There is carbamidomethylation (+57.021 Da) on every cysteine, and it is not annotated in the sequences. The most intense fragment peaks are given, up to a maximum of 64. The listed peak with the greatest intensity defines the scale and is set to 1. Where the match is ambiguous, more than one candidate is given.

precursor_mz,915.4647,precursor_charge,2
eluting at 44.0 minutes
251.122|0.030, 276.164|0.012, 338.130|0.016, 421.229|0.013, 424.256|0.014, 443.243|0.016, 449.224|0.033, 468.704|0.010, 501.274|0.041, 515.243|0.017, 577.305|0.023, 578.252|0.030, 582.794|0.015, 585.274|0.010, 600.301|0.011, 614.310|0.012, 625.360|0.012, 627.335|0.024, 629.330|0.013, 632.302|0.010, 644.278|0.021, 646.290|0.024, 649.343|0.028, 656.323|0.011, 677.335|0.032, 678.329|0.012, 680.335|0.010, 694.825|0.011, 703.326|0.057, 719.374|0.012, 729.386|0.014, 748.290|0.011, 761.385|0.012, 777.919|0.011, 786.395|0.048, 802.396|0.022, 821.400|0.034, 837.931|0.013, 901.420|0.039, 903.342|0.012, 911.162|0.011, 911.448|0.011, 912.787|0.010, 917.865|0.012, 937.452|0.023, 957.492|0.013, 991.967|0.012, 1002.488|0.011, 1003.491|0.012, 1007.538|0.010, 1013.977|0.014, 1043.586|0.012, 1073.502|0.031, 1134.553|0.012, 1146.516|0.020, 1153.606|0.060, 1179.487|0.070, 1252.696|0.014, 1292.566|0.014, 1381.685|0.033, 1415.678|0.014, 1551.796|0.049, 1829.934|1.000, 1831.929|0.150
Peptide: FMGIEVPVHTGAEMLAK - 90%
Modifications: none; Formula: C82H132N20O23S2; Theoretical neutral mass: 1828.9216 Da; Cleavages seen: 6 of 16; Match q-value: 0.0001; Protein's organism: Flavobacterium johnsoniae; Neutral mass: 1828.915 Da; Order taken from the database: F1-M2, G3-I4, P7-V8, H9-T10, G11-K17
Labelled peaks: 719.374 y7 | 957.492 y9 | 1153.606 y11 | 577.305 y11++ | 1252.696 y12 | 1551.796 y15 | 449.224 b4 | 677.335 b6 | 251.122 a2 | 421.229 a4 | 649.343 a6 | 1829.934 p
Probable co-eluting peptide: NM(ox)VTGAAQM(ox)DGAILVVAATDGPMPQTR (3+), giving 786.395 y7 | 901.420 y8 | 1073.502 y10 | 1179.487 b12 | 1292.566 b13

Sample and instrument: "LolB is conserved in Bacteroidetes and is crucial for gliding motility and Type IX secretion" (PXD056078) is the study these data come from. Source organism: Flavobacterium johnsoniae. The protease used was trypsin. Note that the instrument was timsTOF Pro.